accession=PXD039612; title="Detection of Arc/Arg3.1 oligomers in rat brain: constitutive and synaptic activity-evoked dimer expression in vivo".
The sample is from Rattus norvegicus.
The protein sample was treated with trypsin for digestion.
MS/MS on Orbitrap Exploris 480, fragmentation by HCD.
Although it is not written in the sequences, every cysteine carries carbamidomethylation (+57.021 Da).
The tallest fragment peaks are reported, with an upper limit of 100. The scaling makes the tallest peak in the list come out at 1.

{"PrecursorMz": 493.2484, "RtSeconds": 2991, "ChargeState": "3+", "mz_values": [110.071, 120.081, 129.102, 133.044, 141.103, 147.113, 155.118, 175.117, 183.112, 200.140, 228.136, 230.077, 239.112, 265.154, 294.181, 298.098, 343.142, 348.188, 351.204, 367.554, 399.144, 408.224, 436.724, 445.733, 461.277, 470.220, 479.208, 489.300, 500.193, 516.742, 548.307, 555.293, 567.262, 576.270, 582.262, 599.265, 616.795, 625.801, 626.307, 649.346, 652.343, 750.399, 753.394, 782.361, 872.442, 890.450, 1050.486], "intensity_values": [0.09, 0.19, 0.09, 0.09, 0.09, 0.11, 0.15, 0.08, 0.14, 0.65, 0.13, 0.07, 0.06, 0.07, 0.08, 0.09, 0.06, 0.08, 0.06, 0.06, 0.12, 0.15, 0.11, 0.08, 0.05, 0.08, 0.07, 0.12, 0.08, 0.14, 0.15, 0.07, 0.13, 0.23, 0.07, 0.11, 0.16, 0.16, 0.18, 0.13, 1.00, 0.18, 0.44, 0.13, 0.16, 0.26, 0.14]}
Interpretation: NIVTCHTPFGGFK
Confidence in the match: firm, 99%
Lower-ranked matches: none
Modified residues: only the fixed ones
Calculated monoisotopic mass: 1476.7184 Da
Intensity explained: 73%
Backbone bonds with an ion: 11 of 12
Residues the ladder does not order: N1-I2
Peak labels:
- y1, 147.113
- y2, 294.181
- y3, 351.204
- y4, 408.224
- y5, 555.293
- y6, 652.343
- y7, 753.394
- y8, 890.450
- y8^2, 445.733
- y9, 1050.486
- y10^2, 576.270
- y11^2, 625.801
- b2, 228.136
- y1-H2O, 129.102
- y8-H2O, 872.442
- y8-H2O^2, 436.724
- y9-H2O^2, 516.742
- y10-H2O^2, 567.262
- y11-H2O^2, 616.795
- a2, 200.140
- int. HT, 239.112
- int. CH, 298.098
- int. TCH, 399.144
- int. TCHT, 500.193
- imm(H), 110.071
- imm(F), 120.081
- imm(C(cam)), 133.044
- y11^2 isotope, 626.307